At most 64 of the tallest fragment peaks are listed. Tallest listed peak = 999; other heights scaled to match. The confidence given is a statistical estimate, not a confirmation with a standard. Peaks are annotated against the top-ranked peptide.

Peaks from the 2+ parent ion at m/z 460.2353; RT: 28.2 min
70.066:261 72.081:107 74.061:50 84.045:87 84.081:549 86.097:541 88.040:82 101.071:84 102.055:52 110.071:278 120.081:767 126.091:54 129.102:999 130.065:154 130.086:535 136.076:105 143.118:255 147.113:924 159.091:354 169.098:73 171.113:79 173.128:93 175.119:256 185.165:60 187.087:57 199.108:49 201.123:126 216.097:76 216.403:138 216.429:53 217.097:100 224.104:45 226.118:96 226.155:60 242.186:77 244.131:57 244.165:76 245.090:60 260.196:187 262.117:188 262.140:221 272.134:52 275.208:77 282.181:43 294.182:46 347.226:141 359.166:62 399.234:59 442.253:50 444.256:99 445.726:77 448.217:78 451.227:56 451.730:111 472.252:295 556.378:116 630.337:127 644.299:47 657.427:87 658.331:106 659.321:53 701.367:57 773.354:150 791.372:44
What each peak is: 147.113 -> y1 +K, 262.140 -> y2 +D, 448.217 -> y3 +W, 272.134 -> b2 +RD, 359.166 -> b3 +S, 472.252 -> b4 +L, 658.331 -> b5 +W, 773.354 -> b6 +D, 129.102 -> y1-18, 130.086 -> y1-17, 244.131 -> y2-18, 444.256 -> a4, 630.337 -> a5, 451.227 -> precursor-18^2, 84.081 -> immonium K-17, 86.097 -> immonium L/I, 88.040 -> immonium D, 159.091 -> immonium W
Proposed peptide: RDSLWDK - good
Modified residues: none | Theoretical neutral mass: 918.4559 Da | Precursor mass error: +0.1 ppm | Bonds covered: 5 of 6 | Source protein: Long-chain-fatty-acid--CoA ligase 5 (Acsl5, Q8JZR0) | Protein positions: 393-399 | Neutral mass: 918.456 Da | Residues the ladder does not order: R1-D2

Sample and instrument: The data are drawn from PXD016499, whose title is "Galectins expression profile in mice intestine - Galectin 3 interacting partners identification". The sample was sourced from Mus musculus. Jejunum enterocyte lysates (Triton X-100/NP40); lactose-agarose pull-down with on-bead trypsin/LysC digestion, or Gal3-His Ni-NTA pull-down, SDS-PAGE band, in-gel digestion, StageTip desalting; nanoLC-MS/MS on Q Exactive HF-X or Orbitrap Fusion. Recorded for this sample: strain: C57BL/6; material: jejunum enterocytes. Enzymatic digestion was performed using trypsin. Which fragmentation method? HCD.